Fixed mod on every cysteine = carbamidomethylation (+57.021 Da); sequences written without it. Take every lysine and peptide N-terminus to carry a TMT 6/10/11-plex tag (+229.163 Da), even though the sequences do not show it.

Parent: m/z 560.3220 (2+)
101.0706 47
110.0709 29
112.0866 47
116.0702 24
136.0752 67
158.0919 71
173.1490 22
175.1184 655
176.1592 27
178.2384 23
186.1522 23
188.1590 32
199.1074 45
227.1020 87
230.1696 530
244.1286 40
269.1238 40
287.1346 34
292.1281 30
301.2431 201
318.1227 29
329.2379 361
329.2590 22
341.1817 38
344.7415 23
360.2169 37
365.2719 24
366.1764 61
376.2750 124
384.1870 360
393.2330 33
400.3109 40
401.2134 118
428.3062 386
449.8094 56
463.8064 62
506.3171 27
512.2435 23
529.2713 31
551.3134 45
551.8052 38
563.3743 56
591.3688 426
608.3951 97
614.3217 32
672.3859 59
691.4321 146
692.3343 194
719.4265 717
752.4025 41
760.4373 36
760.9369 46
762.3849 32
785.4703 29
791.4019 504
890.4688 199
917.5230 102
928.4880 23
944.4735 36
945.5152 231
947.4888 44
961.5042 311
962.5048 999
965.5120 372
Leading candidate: VVYQPER - secure
Formula: C48[13C]4H83N12[15N]O14; Theoretical neutral mass: 1118.6287 Da; Mass error: +0.7 ppm; Intensity explained: 64%; Cleavages seen: 5 of 6; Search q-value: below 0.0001; Source protein: peptide-methionine (S)-S-oxide reductase (MSRA, A0ABI7ZIB7); Protein's organism: Felis catus; Neutral mass: 1118.629 Da
Labelled peaks: 101.07 -> immonium Q, 112.09 -> immonium R-17, 136.08 -> immonium Y, 158.09 -> y1-17, 175.12 -> y1, 199.11 -> int(PE-28), 227.10 -> int(PE), 230.17 -> tag ion, 287.13 -> y2-17, 292.13 -> int(YQ), 301.24 -> a1, 329.24 -> b1, 384.19 -> y3-17, 400.31 -> a2, 401.21 -> y3, 428.31 -> b2, 512.24 -> y4-17, 529.27 -> y4, 551.31 -> parent-18^2+, 551.81 -> parent-17^2+, 563.37 -> a3, 591.37 -> b3, 691.43 -> a4, 692.33 -> y5, 719.43 -> b4, 791.40 -> y6, 917.52 -> a6, 928.49 -> b6-17, 945.52 -> b6

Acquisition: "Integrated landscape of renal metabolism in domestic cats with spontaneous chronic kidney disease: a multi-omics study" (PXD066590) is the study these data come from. Species sampled: Felis catus. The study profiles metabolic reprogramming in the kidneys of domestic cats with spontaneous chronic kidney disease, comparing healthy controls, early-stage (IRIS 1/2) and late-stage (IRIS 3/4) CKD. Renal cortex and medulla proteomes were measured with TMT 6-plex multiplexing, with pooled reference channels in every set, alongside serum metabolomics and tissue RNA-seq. Experimental condition: material: kidney cortex. The protease used was trypsin. Measurements were performed with Orbitrap Fusion Lumos as the instrument.